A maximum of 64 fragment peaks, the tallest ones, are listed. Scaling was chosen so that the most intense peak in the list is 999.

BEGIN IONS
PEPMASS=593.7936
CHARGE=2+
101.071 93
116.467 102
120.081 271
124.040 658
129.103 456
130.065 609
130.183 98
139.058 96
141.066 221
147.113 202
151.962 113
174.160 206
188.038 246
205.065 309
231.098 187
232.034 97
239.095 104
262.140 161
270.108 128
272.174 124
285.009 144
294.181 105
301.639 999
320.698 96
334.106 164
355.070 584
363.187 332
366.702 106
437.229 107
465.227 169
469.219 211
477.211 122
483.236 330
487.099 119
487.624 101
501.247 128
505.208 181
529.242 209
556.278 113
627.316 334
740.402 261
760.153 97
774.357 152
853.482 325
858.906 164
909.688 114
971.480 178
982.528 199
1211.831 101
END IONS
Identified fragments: 147.113 y1, 294.181 y2, 556.278 y4, 627.316 y5, 740.402 y6, 853.482 y7, 982.528 y8, 205.065 b2, 334.106 b3, 129.103 y1-H2O, 141.066 b2-CH4SO, 270.108 b3-CH4SO, 120.081 imm. F
Sequences that fit:
1. GM(+15.99)ELLADFFK, 0.99
Molecular formula: C55H83N11O16S
Calculated mass: 1185.5740 Da
Matched intensity: 29%
Bond coverage: 7 of 9
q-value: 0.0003
Precursor neutral mass: 1185.573 Da
Order not fixed by the main ion series: G1-M2, D7-F8

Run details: Species of origin: Xenopus laevis. Conditions of this sample: material: calvaria bone (frontoparietal); time: stage NF60 (metamorphic tadpole). The digesting enzyme was trypsin. MS instrument: Q Exactive HF-X. These are deconvoluted peaks, so an ion of higher charge, the precursor included, can appear at its 1+ m/z.